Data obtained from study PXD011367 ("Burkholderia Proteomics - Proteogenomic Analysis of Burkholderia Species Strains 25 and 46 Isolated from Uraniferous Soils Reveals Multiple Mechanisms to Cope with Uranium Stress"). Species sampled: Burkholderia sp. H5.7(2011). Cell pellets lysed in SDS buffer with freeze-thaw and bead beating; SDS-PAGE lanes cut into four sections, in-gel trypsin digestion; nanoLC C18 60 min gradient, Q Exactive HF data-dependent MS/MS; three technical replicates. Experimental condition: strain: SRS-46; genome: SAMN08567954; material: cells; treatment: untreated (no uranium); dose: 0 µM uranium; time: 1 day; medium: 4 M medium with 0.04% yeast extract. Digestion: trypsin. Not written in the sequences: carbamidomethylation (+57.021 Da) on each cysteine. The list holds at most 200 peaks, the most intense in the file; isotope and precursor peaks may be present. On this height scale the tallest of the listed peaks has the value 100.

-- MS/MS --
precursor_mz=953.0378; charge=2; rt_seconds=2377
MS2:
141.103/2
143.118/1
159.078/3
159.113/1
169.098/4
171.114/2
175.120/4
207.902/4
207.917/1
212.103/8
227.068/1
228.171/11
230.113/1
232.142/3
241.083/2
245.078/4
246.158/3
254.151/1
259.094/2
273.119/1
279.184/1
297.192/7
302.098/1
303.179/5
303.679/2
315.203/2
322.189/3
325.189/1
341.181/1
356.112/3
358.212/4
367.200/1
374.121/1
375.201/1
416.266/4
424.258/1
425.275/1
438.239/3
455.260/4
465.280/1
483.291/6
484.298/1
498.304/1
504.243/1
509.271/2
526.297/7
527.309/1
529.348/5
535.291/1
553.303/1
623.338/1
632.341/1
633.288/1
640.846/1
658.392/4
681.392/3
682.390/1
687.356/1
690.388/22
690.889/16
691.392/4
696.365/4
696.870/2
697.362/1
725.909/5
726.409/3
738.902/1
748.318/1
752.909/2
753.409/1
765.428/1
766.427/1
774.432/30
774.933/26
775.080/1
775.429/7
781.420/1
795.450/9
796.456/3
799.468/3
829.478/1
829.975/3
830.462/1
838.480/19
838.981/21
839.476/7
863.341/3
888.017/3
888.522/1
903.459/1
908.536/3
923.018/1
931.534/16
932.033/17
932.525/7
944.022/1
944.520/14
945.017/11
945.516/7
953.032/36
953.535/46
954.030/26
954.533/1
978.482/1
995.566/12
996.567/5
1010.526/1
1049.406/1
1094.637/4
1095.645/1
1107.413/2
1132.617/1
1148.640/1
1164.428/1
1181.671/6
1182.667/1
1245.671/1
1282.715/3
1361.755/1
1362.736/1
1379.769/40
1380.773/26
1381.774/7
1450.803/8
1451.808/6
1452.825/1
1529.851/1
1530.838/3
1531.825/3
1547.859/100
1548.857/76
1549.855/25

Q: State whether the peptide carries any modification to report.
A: Yes, record carbamylation on the N-terminus.

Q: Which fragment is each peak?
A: 175.120 y1 +R; 232.142 y2 +G; 303.179 y3 +A; 416.266 y4 +I; 529.348 y5 +L; 1181.671 y11; 1282.715 y12 +T; 1379.769 y13 +P; 690.388 y13++; 1450.803 y14 +A; 725.909 y14++; 1547.859 y15 +P; 774.432 y15++; 838.480 y16++ +K; 888.017 y17++ +V; 230.113 b2 +[+43.0058]-SV; 358.212 b3 +K; 455.260 b4 +P; 526.297 b5 +A; 1361.755 y13-H2O; 1362.736 y13-NH3; 681.392 y13-H2O++; 1529.851 y15-H2O; 1530.838 y15-NH3; 765.428 y15-H2O++; 829.478 y16-H2O++; 829.975 y16-NH3++; 212.103 b2-H2O; 341.181 b3-NH3; 438.239 b4-NH3; 509.271 b5-NH3; 498.304 a5; 944.022 p-H2O++; 944.520 p-NH3++; 953.032 p++; 141.103 int PA-CO; 169.098 int PA; 228.171 int VK; 297.192 int KPA; 367.200 int PAPT; 690.889 y13++ 13C; 691.392 y13++ 13C2; 726.409 y14++ 13C; 774.933 y15++ 13C; 775.429 y15++ 13C2; 838.981 y16++ 13C; 839.476 y16++ 13C2; 888.522 y17++ 13C; 945.017 p-NH3++ 13C; 945.516 p-NH3++ 13C2; 953.535 p++ 13C; 954.030 p++ 13C2; 954.533 p++ 13C3; 1182.667 y11 13C; 1380.773 y13 13C; 1381.774 y13 13C2; 1451.808 y14 13C; 1548.857 y15 13C; 1549.855 y15 13C2

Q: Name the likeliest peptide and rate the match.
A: [+43.0058]-SVKPAPTTVSIHDLIAGR
Estimated confidence: 90%

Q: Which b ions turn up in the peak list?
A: b2, b3, b4 and b5.